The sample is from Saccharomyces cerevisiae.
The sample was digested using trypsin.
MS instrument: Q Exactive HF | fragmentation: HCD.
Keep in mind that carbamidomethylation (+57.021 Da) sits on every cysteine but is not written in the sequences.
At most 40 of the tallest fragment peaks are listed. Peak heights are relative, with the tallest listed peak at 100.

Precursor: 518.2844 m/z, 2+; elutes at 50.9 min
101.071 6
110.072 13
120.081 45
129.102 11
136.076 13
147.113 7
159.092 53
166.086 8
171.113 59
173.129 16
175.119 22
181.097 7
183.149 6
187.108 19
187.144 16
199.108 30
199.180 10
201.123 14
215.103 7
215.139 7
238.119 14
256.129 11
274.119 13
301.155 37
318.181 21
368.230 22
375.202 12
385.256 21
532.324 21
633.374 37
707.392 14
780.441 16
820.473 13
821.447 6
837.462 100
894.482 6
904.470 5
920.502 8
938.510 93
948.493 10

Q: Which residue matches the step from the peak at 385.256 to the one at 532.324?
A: Gap 147.068: phenylalanine (F), residue mass 147.068.

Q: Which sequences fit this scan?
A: PTGFTFPIR
Conf.: secure
Could also be: none found

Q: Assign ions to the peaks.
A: Imm-F 120.081 | a2 171.113 | y1 175.119 | b2-H2O 181.097 | b2 199.108 | b3-H2O 238.119 | b3 256.129 | y3-NH3 368.230 | y3 385.256 | y4 532.324 | y5 633.374 | y6 780.441 | y7 837.462 | y8-H2O 920.502 | y8 938.510

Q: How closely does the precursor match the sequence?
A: The error is -0.6 ppm, given a calculated m/z of 518.2847.

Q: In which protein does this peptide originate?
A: C-1-tetrahydrofolate synthase, cytoplasmic (ADE3, P07245), residues 893 to 901.

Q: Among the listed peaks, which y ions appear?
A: y1, y3, y4, y5, y6, y7 and y8.